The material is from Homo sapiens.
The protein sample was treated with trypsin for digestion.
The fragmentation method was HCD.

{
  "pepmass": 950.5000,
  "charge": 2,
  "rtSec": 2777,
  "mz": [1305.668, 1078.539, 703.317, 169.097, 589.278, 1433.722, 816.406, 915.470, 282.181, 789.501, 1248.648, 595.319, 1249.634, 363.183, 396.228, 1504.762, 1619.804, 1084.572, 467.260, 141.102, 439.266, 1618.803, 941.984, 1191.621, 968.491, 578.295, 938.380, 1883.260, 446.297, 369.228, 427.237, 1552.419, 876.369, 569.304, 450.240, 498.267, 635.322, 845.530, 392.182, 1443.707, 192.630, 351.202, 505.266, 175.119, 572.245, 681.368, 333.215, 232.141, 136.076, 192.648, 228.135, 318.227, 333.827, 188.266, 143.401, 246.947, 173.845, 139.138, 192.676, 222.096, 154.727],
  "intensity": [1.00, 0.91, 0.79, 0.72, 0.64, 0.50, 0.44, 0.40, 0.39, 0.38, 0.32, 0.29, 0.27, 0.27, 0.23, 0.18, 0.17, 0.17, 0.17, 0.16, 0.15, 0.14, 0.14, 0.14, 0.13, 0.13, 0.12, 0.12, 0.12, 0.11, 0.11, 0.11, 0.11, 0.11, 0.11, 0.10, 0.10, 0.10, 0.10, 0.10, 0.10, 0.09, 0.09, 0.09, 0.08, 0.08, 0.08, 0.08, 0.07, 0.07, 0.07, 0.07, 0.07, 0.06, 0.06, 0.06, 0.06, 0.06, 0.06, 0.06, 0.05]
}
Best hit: PALNAQGGIYVINPEMGR (prob. 0.90)
Molecular formula: C83H134N24O25S; Precursor error: +9.6 ppm; Matched intensity: 75%; Cleavages seen: 15 of 17; Protein: Microfibril-associated glycoprotein 3 (MFAP3, P55082); Species: Homo sapiens; Stretches of unproven order: P1-A2, P14-E15
Matched peaks: 175.119 = y1 +R | 232.141 = y2 +G | 363.183 = y3 +M | 589.278 = y5 +PE | 703.317 = y6 +N | 816.406 = y7 +I | 915.470 = y8 +V | 1078.539 = y9 +Y | 1191.621 = y10 +I | 1248.648 = y11 +G | 1305.668 = y12 +G | 1433.722 = y13 +Q | 1504.762 = y14 +A | 1618.803 = y15 +N | 169.097 = b2 +PA | 282.181 = b3 +L | 396.228 = b4 +N | 467.260 = b5 +A | 595.319 = b6 +Q | 1084.572 = b11 | 572.245 = y5-NH3 | 450.240 = b5-NH3 | 578.295 = b6-NH3 | 635.322 = b7-NH3 | 968.491 = b10-NH3 | 141.102 = a2 | 439.266 = a5 | 941.984 = parent-NH3++ | 228.135 = int. LN | 136.076 = imm. Y | 1619.804 = y15 isotope